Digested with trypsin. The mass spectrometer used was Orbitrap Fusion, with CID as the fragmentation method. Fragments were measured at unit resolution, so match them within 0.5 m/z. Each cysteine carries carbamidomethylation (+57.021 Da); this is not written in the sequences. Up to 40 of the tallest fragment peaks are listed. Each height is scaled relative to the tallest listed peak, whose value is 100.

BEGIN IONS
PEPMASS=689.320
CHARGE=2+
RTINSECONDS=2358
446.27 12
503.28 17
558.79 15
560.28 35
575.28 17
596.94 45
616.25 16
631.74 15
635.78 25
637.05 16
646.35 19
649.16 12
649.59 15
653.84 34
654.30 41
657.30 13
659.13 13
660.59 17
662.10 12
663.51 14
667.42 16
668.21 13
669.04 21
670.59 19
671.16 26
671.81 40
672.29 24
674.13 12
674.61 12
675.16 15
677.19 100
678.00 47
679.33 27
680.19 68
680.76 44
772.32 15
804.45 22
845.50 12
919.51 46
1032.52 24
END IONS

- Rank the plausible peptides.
  ANCLDSAAEEVAK
How sure: 99%

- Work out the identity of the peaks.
  y4 at 446.27, y5 at 575.28, y11++ at 596.94, y6 at 646.35, y12++ at 654.30, precursor-H2O++ at 680.19, y8 at 804.45, y9 at 919.51, y10 at 1032.52

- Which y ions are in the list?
  y4, y5, y6, y8, y9, y10, y11 and y12.

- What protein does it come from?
  Cellulose synthase-like protein E1 (CSLE1, Q8VZK9), residues 194 to 206 (shared; other genes: 2).